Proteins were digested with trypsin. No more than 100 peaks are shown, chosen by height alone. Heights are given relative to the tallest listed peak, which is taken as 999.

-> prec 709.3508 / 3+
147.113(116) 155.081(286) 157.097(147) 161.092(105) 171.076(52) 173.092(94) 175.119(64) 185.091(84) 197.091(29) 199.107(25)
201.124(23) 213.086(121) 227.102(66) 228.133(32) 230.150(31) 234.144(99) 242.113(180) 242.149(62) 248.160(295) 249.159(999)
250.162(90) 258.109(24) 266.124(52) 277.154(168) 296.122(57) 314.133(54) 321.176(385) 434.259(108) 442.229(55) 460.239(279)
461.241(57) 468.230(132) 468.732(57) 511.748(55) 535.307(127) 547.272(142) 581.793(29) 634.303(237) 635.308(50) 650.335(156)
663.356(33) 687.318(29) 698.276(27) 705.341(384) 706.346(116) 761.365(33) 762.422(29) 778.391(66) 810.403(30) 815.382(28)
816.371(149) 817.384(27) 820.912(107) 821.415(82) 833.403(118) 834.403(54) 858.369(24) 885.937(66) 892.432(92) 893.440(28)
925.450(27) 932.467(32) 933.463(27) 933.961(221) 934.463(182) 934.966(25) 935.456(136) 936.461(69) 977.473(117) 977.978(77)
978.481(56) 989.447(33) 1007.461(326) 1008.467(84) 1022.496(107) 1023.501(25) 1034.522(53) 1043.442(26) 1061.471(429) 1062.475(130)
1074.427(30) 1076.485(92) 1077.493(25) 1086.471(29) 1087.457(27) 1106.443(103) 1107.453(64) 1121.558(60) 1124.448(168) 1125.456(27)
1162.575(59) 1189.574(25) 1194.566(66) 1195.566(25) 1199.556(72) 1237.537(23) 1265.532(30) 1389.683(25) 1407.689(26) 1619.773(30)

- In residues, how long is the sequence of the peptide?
  21 amino acid residues.

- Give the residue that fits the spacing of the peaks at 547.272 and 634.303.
  A residue mass of 87.032, that of serine (S), matches the observed gap of 87.031.

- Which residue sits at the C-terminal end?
  It is lysine (K).

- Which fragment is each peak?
  y1 +K	147.113
y2 +T	248.160
y4 +PD	460.239
y5 +S	547.272
y6 +S	634.303
y7 +A	705.341
y8 +Q	833.403
y9 +V	932.467
y16^2	820.912
y18^2 +PE	933.961
y19^2 +S	977.473
b2 +AT	173.092
b12	1194.566
y2-H2O	230.150
y4-H2O	442.229
y8-H2O	815.382
y8-NH3	816.371
y18-NH3^2	925.450
b2-H2O	155.081
b3-H2O	242.113
internal SPE-H2O	296.122
internal SPE	314.133
y4 iso1	461.241
y6 iso1	635.308
y7 iso1	706.346
y16^2 iso1	821.415
y8 iso1	834.403
y9 iso1	933.463
y18^2 iso1	934.463
y18^2 iso2	934.966
y19^2 iso1	977.978
y19^2 iso2	978.481
b12 iso1	1195.566

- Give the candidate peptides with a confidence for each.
  1. ATSPEVRPGSPDVQASSPDTK (very high, 99%)

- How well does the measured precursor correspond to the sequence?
  Against the calculated m/z of 709.3502, the error is +0.9 ppm.

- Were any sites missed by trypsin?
  There are none.

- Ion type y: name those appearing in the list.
  y1, y2, y4, y5, y6, y7, y8, y9, y16, y18 and y19.